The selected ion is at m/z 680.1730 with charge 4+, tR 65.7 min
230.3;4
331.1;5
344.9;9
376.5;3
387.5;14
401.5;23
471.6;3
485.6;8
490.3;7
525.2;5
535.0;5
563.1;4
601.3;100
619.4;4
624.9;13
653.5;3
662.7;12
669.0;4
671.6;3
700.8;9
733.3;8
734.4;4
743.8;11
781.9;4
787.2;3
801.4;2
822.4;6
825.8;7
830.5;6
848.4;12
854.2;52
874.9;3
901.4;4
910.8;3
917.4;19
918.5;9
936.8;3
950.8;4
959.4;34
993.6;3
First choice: [TMT6plex]-TK[TMT6plex]IPAVFK[TMT6plex]IDALNENK[TMT6plex] (prob. 99%)
Modified residues: a TMT 6/10/11-plex tag on the N-terminus, a TMT 6/10/11-plex tag on K2, a TMT 6/10/11-plex tag on K8 and a TMT 6/10/11-plex tag on K16
Molecular formula: C114[13C]16H217N25[15N]4O32
Explained intensity: 60%
Source protein: Beta-lactoglobulin (LGB, P02754)
Residues: 92-107
Neutral mass: 2716.663 Da
Order not fixed by the main ion series: P4-A5, V6-D10, N15-K16
Peak identities: 490.3 (y2 +NK[TMT6plex]), 619.4 (y3 +E), 733.3 (y4 +N), 917.4 (y6 +AL), 874.9 (y11++), 959.4 (y13++ +PA), 331.1 (b1 +[TMT6plex]-T), 344.9 (b2++ +K[TMT6plex]), 801.4 (b3 +I), 401.5 (b3++), 624.9 (b11+++), 662.7 (b12+++ +L), 700.8 (b13+++ +N), 601.3 (b10+++ or y3-H2O), 734.4 (y4 isotope), 918.5 (y6 isotope)

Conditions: Sampled organism(s): Homo sapiens. Proteins were proteolysed with trypsin. Fragmentation | CID. Expect fragment mass errors of up to 0.5 m/z.